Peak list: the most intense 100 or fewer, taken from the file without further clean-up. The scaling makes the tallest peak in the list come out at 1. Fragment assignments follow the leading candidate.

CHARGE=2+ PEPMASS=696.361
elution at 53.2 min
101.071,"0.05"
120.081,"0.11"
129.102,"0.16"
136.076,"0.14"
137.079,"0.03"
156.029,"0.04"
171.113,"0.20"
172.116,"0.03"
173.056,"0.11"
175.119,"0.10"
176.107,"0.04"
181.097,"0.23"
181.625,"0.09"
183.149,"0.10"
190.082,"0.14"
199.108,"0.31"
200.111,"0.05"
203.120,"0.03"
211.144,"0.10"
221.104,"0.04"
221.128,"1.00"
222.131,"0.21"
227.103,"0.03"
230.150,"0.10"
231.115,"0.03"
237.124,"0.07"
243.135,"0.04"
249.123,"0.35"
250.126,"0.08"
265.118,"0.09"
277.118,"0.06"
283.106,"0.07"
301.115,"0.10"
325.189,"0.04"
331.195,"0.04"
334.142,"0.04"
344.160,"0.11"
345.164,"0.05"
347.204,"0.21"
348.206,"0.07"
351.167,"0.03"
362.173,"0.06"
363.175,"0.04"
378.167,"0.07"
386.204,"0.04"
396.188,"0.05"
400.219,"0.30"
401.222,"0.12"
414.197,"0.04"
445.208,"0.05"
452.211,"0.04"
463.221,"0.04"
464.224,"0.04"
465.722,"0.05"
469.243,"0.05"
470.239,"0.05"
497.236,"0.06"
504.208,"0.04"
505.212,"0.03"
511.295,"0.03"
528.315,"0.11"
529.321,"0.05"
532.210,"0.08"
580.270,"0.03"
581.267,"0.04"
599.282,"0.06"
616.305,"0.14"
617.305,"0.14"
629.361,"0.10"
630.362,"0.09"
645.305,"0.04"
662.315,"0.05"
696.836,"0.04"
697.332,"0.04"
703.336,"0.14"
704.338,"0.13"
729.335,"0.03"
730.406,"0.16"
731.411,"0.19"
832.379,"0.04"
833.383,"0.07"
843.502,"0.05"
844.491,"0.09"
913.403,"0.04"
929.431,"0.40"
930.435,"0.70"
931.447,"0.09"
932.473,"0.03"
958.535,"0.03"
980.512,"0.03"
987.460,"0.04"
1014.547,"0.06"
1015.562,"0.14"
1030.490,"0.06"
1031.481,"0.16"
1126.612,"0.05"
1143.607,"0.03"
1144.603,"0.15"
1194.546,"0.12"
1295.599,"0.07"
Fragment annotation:
m/z 120.081: Imm-F
m/z 173.056: y2-NH3
m/z 190.082: y2
m/z 221.128: a2
m/z 222.131: a2 isotope
m/z 231.115: b2-H2O
m/z 249.123: b2
m/z 250.126: b2 isotope
m/z 283.106: int. EGN-H2O
m/z 301.115: int. EGN
m/z 325.189: int. PIN
m/z 331.195: int. TTK
m/z 334.142: int. FEG
m/z 378.167: b3
m/z 386.204: int. GNLT
m/z 400.219: y4
m/z 401.222: y4 isotope
m/z 414.197: int. EGNL
m/z 528.315: y5
m/z 529.321: y5 isotope
m/z 532.210: b5-NH3
m/z 629.361: y6
m/z 662.315: b6
m/z 730.406: y7
m/z 843.502: y8
m/z 1014.547: y10
m/z 1143.607: y11
Sequence: TFEGNLTTKPING, 99%
Mods: none
Formula: C61H98N16O21
Calculated monoisotopic mass: 1390.7092 Da
Bond coverage: 8 of 12
Precursor neutral mass: 1390.707 Da

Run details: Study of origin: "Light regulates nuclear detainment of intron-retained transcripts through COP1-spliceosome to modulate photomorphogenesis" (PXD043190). The biological source of the sample is Arabidopsis thaliana. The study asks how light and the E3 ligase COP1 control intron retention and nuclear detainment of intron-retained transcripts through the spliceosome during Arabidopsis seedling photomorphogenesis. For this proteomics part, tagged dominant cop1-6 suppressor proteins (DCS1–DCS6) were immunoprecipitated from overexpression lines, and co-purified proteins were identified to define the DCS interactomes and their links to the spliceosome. Conditions of this sample: genotype: DCS3 overexpression (HA tag); treatment: immunoprecipitation bait DCS3 (HA tag). Cleaved with trypsin. Acquisition details: instrument Orbitrap Fusion, fragmentation HCD.